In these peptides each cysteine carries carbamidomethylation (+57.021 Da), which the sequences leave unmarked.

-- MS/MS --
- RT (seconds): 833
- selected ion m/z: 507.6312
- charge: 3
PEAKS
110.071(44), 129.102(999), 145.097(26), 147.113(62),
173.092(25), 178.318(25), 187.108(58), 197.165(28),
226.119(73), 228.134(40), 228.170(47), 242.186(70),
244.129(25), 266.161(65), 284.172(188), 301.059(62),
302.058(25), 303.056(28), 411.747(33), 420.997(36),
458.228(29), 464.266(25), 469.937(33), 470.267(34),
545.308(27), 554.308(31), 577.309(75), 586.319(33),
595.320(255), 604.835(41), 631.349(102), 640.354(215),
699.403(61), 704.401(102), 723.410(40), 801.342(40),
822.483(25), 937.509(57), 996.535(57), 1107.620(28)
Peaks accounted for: 147.113: y1 +K, 284.172: y2 +H, 595.320: y5 +PVD, 723.410: y6 +K, 822.483: y7 +V, 411.747: y7(2+), 937.509: y8 +D, 1107.620: y10 +AV, 554.308: y10(2+), 604.835: y11(2+) +T, 640.354: y12(2+) +A, 704.401: y13(2+) +K, 469.937: y13(3+), 242.186: b2 +IK, 699.403: b7, 129.102: y1-18, 266.161: y2-18, 577.309: y5-18, 545.308: y10-18(2+), 631.349: y12-18(2+), 145.097: AT-28 internal, 173.092: AT internal, 226.119: ATA-18 internal, 228.170: VK internal, 244.129: ATA internal, 110.071: imm. H, 470.267: y13(3+) 13C
Top candidate: IKATAVDVKPVDHK 99%
Modifications: none
Calculated mass: 1519.8722 Da
Error: -0.3 ppm
Measured neutral mass: 1519.872 Da
Order not fixed by the main ion series: A5-V6, P10-D12

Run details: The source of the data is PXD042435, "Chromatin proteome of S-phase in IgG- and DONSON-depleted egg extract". The sample analysed here came from Xenopus laevis. Conditions of this sample: material: egg extract replicating chromatin; fraction: band 07. Enzyme used for proteolysis: trypsin. The experiment used Orbitrap Fusion Lumos as its mass spectrometer.